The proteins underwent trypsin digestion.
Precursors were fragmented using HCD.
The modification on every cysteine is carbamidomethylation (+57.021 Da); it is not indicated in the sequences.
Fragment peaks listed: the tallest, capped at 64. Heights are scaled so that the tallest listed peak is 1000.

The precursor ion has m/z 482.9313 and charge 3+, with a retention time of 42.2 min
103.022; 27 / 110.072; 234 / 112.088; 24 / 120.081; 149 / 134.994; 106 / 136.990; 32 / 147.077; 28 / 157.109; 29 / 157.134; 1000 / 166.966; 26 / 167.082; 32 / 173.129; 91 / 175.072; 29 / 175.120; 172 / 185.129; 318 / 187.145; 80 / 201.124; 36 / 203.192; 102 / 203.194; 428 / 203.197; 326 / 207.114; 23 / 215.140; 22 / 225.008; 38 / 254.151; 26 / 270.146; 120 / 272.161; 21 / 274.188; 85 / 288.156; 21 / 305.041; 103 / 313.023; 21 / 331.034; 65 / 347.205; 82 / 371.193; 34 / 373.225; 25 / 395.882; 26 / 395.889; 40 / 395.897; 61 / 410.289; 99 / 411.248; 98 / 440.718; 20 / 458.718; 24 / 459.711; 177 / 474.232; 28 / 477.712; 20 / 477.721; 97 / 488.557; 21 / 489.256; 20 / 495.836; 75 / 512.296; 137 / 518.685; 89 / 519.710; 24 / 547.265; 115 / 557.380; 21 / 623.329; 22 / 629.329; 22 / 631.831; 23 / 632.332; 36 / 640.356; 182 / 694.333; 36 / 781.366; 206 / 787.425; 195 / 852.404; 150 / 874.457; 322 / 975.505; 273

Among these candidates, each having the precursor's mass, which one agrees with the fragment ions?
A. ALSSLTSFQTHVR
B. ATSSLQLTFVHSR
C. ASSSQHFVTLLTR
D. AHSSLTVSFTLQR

Candidate A. Per candidate, the matched b and y ions number 11 for A, 1 for B, 1 for C and 1 for D.

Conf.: 99%
Annotation: 157.134: a2, 874.457: y7, 185.129: b2, 975.505: y8, 110.072: H immonium, 787.425: y6, 640.356: y5, 175.120: y1, 120.081: F immonium, 512.296: y4, 270.146: internal LSS-H2O, 411.248: y3, 173.129: internal LS-CO, 274.188: y2, 187.145: internal LT-CO, 201.124: internal LS, 157.109: y1-H2O, 175.072: internal SS, 147.077: internal SS-CO, 254.151: b3-H2O, 112.088: R-NH3 immonium, 631.831: y11++, 215.140: internal LT, 623.329: y5-NH3, 272.161: b3, 288.156: internal LSS